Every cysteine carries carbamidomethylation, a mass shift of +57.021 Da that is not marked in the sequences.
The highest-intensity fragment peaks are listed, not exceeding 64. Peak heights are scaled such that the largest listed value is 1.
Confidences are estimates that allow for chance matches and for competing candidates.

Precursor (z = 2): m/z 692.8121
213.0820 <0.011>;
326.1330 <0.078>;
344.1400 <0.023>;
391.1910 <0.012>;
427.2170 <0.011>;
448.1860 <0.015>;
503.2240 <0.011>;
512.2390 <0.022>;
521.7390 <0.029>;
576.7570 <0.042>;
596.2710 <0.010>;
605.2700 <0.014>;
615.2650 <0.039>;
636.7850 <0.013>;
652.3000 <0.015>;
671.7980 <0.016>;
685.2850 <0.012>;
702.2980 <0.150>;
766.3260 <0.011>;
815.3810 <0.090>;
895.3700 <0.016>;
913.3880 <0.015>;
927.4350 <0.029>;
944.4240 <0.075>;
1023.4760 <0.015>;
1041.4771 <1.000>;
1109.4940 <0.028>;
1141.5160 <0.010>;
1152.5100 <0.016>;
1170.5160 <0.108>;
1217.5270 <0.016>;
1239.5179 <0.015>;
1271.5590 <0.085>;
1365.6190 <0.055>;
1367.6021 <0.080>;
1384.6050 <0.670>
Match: [Acetyl]-ATEPEISSHDEK - 99%
Mods: acetylation on the N-terminus; Chemical formula: C57H89N15O25; Calculated monoisotopic mass: 1383.6154 Da; Precursor mass error: -4.2 ppm; Source protein: Major facilitator superfamily (MFS) profile domain-containing protein (PDIGIT_LOCUS11142, A0A9W4UL78); Precursor neutral mass: 1383.610 Da
Peak annotations: y5 (615.2650), y6 (702.2980), y7 (815.3810), y8 (944.4240), y9 (1041.4771), y10 (1170.5160), y11 (1271.5590), b3 (344.1400), y9-H2O (1023.4760), y9-H2O(2+) (512.2390), y10-H2O (1152.5100), y10-H2O(2+) (576.7570), b3-H2O (326.1330), precursor (1384.6050), internal PEIS (427.2170)

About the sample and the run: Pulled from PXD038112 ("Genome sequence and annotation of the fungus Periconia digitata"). Taxonomy: Periconia digitata. Sample conditions: strain: Y3 (CNCM I-4278); material: mycelium. Proteins were proteolysed with trypsin. Spectra from timsTOF Pro.